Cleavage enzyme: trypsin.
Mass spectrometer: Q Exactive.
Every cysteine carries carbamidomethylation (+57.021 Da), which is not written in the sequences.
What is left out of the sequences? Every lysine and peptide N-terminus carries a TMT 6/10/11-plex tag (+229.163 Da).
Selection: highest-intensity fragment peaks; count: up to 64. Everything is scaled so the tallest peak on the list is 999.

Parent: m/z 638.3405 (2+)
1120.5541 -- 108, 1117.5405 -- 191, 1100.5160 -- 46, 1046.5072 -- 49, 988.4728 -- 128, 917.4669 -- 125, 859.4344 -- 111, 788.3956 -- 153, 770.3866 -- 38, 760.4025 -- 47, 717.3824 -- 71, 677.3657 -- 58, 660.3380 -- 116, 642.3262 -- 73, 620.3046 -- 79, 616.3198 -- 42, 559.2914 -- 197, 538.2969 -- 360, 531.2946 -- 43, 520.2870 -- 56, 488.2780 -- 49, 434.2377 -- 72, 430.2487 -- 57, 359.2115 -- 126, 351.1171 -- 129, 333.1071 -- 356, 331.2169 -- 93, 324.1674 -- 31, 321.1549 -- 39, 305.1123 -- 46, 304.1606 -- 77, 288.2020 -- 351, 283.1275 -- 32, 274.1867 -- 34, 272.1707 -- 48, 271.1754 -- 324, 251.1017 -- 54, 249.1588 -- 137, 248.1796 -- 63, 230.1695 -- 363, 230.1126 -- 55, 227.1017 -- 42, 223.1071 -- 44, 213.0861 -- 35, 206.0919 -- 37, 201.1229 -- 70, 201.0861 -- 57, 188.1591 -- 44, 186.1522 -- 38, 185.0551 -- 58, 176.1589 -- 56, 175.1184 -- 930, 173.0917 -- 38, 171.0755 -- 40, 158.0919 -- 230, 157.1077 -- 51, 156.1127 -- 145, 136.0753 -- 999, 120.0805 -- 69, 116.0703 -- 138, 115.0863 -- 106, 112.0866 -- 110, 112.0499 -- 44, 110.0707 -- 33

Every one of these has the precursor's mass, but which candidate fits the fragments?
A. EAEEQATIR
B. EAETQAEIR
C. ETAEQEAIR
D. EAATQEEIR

Candidate B, EAETQAEIR.

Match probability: 0.99
Fragment assignments:
imm. R-NH3 112.0866
y1-H2O 157.1077
y1-NH3 158.0919
y1 175.1184
intact tag 230.1695
y2-NH3 271.1754
y2 288.2020
a1 331.2169
b1 359.2115
b2 430.2487
y4 488.2780
a3 531.2946
b3 559.2914
b4-H2O 642.3262
b4 660.3380
y6 717.3824
a5 760.4025
b5-H2O 770.3866
b5 788.3956
b6 859.4344
y8 917.4669
b7 988.4728